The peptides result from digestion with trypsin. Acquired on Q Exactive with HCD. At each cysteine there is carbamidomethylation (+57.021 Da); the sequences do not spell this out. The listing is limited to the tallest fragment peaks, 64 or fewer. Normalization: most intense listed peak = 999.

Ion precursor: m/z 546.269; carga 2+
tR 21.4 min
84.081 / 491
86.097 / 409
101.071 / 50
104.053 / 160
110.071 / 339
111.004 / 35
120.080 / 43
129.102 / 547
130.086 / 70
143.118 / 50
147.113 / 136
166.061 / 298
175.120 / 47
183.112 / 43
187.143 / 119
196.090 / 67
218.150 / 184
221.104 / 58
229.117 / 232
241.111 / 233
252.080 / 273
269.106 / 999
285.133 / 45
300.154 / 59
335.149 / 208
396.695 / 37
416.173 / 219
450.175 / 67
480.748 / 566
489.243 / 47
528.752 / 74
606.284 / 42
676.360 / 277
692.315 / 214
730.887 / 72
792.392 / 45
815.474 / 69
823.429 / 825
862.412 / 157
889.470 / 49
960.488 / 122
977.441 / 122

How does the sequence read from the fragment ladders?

Charge 2+ and m/z 546.269 put the neutral mass of the precursor at 1090.523 Da.

The y ions, taken from the C-terminus, build up from water plus a proton (19.018):
y1 147.113: +128.095 = K
y2 218.150: +71.037 = A
y(n) 676.360: +458.210 = a stretch that the mass alone does not identify
y(n) 823.429: +147.069 = F
y(n) 960.488: +137.059 = H
Intact peptide (MH+) less the final y ion: 131.04 = M

We read the b series from the N-terminus, starting from a proton (1.007):
b2 269.106: +268.099 = a mass that would fit H + M
b3 416.173: +147.067 = F

That gives MHF(458.210 Da)AK; these steps do not settle the rest.

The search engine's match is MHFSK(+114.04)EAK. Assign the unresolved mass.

458.210 Da is SK(+114.04)E, whose residues add up to 458.213.
Total: 1090.523 Da calculated, 1090.523 Da from the precursor.

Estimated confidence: secure
Ion assignments: b2 = 269.106, y6 = 823.429, y7++ = 480.748, y1-H2O = 129.102, imm(K-NH3) = 84.081, imm(H) = 110.071, y5 = 676.360, a2 = 241.111, b3 = 416.173, y2 = 218.150, imm(M) = 104.053, y1 = 147.113, y7 = 960.488, y1-NH3 = 130.086, int HF = 285.133, imm(F) = 120.080, int FSK(+114.04)E = 606.284